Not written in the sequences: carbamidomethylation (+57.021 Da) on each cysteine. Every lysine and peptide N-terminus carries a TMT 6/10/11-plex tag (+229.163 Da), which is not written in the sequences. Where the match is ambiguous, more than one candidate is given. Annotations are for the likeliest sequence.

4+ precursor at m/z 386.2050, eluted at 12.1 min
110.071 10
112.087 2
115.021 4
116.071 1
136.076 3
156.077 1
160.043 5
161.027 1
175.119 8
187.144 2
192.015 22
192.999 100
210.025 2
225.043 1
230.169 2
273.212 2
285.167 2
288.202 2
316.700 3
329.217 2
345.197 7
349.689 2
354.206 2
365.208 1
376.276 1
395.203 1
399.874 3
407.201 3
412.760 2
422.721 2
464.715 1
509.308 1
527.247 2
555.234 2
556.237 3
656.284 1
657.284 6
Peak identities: 175.119 (y1 +R) | 285.167 (y4++ +HTR) | 349.689 (y5++ +E) | 407.201 (y6++ +D) | 464.715 (y7++ +N(+0.98)) | 399.874 (y9+++ +LR) | 345.197 (b1 +D) | 365.208 (b4++ +LRN(+0.98)) | 422.721 (b5++ +D) | 110.071 (H immonium) | 112.087 (R-NH3 immonium) | 230.169 (tag ion)
Sequence: DLRN(+0.98)DEHTRR, probability 0.99
Mods: deamidation on N4; Theoretical neutral mass: 1540.7909 Da; Mass error: -0.0 ppm; Explained intensity: 20%; Bond coverage: 6 of 9; Protein: Transforming protein RhoA (Rhoa, Q9QUI0); Protein positions: 120-129; Residues the ladder does not order: L2-R3, H7-R9

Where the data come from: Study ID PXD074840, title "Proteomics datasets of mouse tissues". The origin of the sample is Mus musculus. Protein cleavage by trypsin. Setup: Orbitrap Exploris 240, HCD.